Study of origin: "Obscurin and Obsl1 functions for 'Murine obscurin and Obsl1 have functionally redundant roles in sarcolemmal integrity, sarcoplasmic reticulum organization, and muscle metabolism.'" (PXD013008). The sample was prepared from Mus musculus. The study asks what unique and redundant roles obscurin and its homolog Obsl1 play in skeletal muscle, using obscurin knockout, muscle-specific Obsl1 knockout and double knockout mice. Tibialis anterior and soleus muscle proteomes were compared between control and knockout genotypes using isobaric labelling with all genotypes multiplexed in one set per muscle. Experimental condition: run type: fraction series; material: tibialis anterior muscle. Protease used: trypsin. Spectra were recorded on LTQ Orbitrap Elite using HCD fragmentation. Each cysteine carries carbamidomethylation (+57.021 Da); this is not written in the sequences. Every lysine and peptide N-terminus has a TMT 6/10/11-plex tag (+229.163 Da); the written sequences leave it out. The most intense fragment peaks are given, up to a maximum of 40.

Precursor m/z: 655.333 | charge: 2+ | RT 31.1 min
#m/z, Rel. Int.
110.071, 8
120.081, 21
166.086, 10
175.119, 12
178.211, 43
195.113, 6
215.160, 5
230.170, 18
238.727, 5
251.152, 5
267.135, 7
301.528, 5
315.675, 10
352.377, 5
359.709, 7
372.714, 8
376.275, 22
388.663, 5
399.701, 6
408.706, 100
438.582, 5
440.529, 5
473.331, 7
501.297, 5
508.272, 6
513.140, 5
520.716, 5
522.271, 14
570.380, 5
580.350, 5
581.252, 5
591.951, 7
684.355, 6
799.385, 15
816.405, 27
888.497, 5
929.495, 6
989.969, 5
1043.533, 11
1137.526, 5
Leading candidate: RDEADINTF
Conf.: confident, 98%
Competing matches: nothing close
Calculated mass: 1308.6513 Da | Intensity explained: 53% | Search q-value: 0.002 | From protein: Cullin-5 (Cul5, Q9D5V5) | Precursor neutral mass: 1308.651 Da | Order not fixed by the main ion series: R1-D2, E3-D5
Assigned peaks: 166.086 -> y1+ | 267.135 -> y2+ | 501.297 -> b2+ | 816.405 -> b5+ | 408.706 -> b5++ | 929.495 -> b6+ | 1043.533 -> b7+ | 522.271 -> b7++ | 684.355 -> b4-NH3+ | 799.385 -> b5-NH3+ | 399.701 -> b5-H2O++ | 120.081 -> imm F | 230.170 -> tag ion